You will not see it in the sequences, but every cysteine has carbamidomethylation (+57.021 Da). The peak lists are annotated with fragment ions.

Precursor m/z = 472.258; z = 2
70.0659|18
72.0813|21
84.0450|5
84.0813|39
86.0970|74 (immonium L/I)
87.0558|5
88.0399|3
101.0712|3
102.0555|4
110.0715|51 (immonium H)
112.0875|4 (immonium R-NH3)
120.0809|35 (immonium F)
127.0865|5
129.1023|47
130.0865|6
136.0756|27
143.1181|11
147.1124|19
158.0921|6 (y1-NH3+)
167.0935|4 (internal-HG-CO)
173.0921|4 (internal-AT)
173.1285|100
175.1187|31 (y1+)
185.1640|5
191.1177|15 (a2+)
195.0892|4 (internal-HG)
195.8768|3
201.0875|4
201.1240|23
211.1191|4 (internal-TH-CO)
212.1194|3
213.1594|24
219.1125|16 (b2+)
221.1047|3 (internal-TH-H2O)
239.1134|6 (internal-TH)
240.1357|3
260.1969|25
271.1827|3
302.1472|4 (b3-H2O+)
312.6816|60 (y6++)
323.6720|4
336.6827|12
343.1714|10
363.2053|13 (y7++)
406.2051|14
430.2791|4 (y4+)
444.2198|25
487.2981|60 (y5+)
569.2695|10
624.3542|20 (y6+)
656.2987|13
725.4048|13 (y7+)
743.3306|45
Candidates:
* FATHGAALR (98%)
Modifications: none
Share of listed intensity explained: 44%
Bonds covered: 5 of 8
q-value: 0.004
Source protein: RRM domain-containing protein (DPMN_046168, A0A9D4D5G6)
Position in protein: 190-198
Precursor neutral mass: 942.501 Da

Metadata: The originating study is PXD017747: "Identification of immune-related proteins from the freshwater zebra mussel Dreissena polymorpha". The sample was prepared from Dreissena polymorpha. Cleaved with trypsin. The experiment used Q Exactive HF as its mass spectrometer.